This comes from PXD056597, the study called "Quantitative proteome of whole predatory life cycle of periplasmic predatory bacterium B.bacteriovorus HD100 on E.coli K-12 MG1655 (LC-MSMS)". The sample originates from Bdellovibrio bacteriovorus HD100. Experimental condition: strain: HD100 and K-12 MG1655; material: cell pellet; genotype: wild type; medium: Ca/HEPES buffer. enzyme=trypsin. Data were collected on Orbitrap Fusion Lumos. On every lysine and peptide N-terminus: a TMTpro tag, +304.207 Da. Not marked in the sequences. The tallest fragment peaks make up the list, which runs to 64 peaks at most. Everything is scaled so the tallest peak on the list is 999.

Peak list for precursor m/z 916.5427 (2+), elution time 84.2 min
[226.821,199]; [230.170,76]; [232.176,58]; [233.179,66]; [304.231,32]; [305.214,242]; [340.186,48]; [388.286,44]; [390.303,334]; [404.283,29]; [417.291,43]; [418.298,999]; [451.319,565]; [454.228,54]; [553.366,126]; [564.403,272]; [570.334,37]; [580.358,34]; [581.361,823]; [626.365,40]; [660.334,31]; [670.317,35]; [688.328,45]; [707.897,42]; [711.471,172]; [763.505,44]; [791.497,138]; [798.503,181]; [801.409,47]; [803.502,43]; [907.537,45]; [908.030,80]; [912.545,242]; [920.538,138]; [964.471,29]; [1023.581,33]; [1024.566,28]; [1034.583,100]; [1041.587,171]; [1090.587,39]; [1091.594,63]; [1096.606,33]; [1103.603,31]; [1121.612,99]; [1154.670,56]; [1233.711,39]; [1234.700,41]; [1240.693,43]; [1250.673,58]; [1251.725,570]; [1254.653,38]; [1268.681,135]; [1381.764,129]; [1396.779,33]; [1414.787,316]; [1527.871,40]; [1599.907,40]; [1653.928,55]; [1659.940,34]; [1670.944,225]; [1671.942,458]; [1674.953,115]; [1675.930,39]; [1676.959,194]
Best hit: IYPLENSFIK
Chance of being right: 65%
Runners-up: LYPLENSFIK (30%)
I/L variants: identical fragment masses.
Peak assignments for the first candidate: tag ion (305.214), int PLE (340.186), a1 (390.303), b1 (418.298), y1 (451.319), int PLEN (454.228), a2 (553.366), y2 (564.403), b2 (581.361), y8++ (626.365), int PLENSF (688.328), y9++ (707.897), y3 (711.471), a4 (763.505), b4 (791.497), y4 (798.503), precursor-H2O++ (907.537), precursor-NH3++ (908.030), y5 (912.545), b5 (920.538), y6-H2O (1023.581), y6-NH3 (1024.566), b6 (1034.583), y6 (1041.587), b7-H2O (1103.603), b7 (1121.612), y7 (1154.670), y8-H2O (1233.711), y8-NH3 (1234.700), a8 (1240.693), b8-H2O (1250.673), y8 (1251.725), b8 (1268.681), b9 (1381.764), y9-H2O (1396.779), y9 (1414.787)